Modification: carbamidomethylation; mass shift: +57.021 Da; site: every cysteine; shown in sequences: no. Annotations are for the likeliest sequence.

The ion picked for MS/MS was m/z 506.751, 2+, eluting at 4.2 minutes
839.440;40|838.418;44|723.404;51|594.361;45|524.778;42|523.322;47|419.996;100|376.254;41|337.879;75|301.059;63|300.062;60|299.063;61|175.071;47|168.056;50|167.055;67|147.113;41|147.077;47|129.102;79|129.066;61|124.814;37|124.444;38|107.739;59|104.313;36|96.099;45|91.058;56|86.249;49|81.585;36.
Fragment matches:
y1	147.113
y3	376.254
y4	523.322
y5	594.361
y6	723.404
y7	838.418
b2	175.071
y1-H2O	129.102
a2	147.077
Best hit: SSDEAFTKK (prob. 99%)
Modifications: none | Monoisotopic mass: 1011.4873 Da | Share of listed intensity explained: 31% | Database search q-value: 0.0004 | From protein: Endoplasmic reticulum chaperone BIP (ASPBRDRAFT_42852, A0A1L9UIM5) | Species: Aspergillus brasiliensis | Neutral mass: 1011.487 Da | Order not fixed by the main ion series: T7-K8

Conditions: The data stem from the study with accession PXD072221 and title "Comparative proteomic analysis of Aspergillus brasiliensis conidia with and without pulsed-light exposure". The sample was taken from Aspergillus brasiliensis CBS 101740. Experimental condition: strain: CBS 101740; material: conidia; treatment: untreated control; dose: 0 J/cm2. Proteins were subjected to digestion with trypsin. Analysis was carried out on Q Exactive HF.